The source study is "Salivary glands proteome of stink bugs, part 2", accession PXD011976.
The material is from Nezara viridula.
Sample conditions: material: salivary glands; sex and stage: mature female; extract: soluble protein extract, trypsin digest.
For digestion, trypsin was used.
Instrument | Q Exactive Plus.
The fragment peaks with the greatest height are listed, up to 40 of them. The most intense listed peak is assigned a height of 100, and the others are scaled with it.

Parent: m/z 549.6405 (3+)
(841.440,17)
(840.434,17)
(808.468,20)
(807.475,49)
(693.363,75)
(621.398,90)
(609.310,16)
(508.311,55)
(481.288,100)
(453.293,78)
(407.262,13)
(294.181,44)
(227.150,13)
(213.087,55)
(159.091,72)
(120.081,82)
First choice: GRPGIPDFWLTIFK, 0.99
Modifications: none; Molecular formula: C81H119N19O18; Calculated mass: 1645.8980 Da; Mass error: +1.0 ppm; Protein match: Nucleosome assembly protein 1-like 4 (NEZAVI_LOCUS3633, A0A9P0EA57); Residues: 111-124; Protein's organism: Nezara viridula; Order not fixed by the main ion series: G1-I5, P6-D7, F13-K14
Fragment assignments: 120.081 (immonium F) | 159.091 (immonium W) | 213.087 (PD internal) | 294.181 (y2) | 407.262 (y3) | 453.293 (a5) | 481.288 (b5) | 508.311 (y4) | 621.398 (y5) | 693.363 (b7) | 807.475 (y6) | 840.434 (b8) | 841.440 (b8 M+1)